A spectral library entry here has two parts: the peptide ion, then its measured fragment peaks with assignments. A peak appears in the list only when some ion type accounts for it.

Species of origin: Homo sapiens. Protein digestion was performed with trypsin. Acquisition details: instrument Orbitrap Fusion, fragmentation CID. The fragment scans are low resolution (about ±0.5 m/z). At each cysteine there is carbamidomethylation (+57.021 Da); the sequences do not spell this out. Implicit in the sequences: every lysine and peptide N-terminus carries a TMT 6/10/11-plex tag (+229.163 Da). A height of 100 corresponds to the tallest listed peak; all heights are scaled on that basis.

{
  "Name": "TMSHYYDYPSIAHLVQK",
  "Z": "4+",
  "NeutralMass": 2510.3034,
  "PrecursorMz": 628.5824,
  "MZ": [343.62,376.25,425.28,427.54,504.38,505.40,506.80,531.36,549.34,564.45,599.59,602.42,603.42,604.45,611.56,637.02,645.92,670.17,686.37,687.40,692.85,716.57,717.56,728.94,737.94,750.58,794.35,830.03,832.09,853.66,898.49,913.70],
  "intensity": [39,22,53,12,52,7,32,7,15,100,73,7,78,16,98,45,34,51,39,10,30,25,7,12,11,65,14,60,90,6,10,40],
  "annotation": ["b4 2+","y1","b5 2+","y5 2+","y2","y2 isotope","b6 2+","b3-H2O","b3","b7 2+","b13 3+","y9-H2O 2+","y3","y3 isotope","y9 2+","b14 3+ or b8-H2O 2+","b8 2+","b15 3+","b4","b4 isotope","y10 2+","y4","y4 isotope","b10-H2O 2+","b10 2+","y11 2+","b11 2+","b12 2+","y12 2+","y5","b13 2+","y13 2+"]
}
How sure: firm, 99%

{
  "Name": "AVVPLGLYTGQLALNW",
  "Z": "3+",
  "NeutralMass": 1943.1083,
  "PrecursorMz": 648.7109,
  "MZ": [205.15,319.21,400.48,415.22,432.25,440.55,499.42,500.46,503.29,522.04,563.50,572.48,592.04,616.29,665.01,709.57,721.63,744.36,757.21,766.62,767.60,784.50,801.48,802.46,804.71,813.67,861.73,870.76,879.64,880.68,885.55,902.55,903.56,1042.67,1065.50],
  "intensity": [8,22,5,6,9,36,24,7,15,48,7,68,14,8,5,5,60,5,100,30,13,10,21,12,18,51,31,25,33,17,7,24,10,6,8],
  "annotation": ["y1","y2","b2","y3-NH3","y3","b7 2+","b3","b3 isotope","y4","b8 2+","b9-H2O 2+","b9 2+","b10-H2O 2+","y5","b11 2+","b5","b12 2+","y6","b13 2+","b6","b6 isotope","y7-NH3","y7","y7 isotope","b14-H2O 2+","b14 2+","b15-H2O 2+ or b7-H2O","b15 2+","b7","b7 isotope","y8-NH3","y8","y8 isotope","b8","y9"]
}
How sure: firm, 99%

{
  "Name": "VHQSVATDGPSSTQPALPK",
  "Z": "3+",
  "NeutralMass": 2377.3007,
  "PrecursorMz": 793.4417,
  "MZ": [376.32,377.82,473.32,474.31,586.50,655.01,656.51,698.54,740.00,748.66,754.54,755.55,780.37,804.13,813.16,851.50,852.67,865.51,882.64,883.71,897.22,953.78,983.52,1067.56,1068.54,1124.58,1624.92],
  "intensity": [3,5,51,10,5,8,15,5,16,11,91,33,7,33,100,7,5,3,8,3,17,72,3,20,9,3,3],
  "annotation": ["y1","y5 2+","y2","y2 isotope","y3","b11 2+","y11 2+","b12 2+","b13-H2O 2+","b13 2+","y5","y5 isotope","b5","b14-H2O 2+","b14 2+","b6","b6 isotope","y6-NH3","y6","y6 isotope","b16 2+","b17 2+","y7","b8","b8 isotope","b9","b14"]
}
How sure: firm, 99%

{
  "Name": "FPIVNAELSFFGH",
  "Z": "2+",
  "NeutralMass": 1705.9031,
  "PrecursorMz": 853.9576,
  "MZ": [360.18,377.27,507.22,587.36,594.38,686.51,707.34,800.57,845.28,871.62,907.50,1000.64,1021.53,1113.69,1114.76,1182.76,1200.78,1201.85,1329.80,1330.78,1331.77,1347.80,1494.98,1495.93,1551.92,1552.92],
  "intensity": [23,45,25,18,31,39,32,31,42,21,18,73,22,59,28,34,59,17,52,100,47,28,72,35,95,36],
  "annotation": ["y3","b1","y4","b3","y5","b4","y6","b5","precursor-H2O 2+","b6","y8","b7","y9","b8","b8 isotope","b9-H2O","b9","b9 isotope","b10-H2O","y12","y12 isotope","b10","b11","b11 isotope","b12","b12 isotope"]
}
How sure: firm, 99%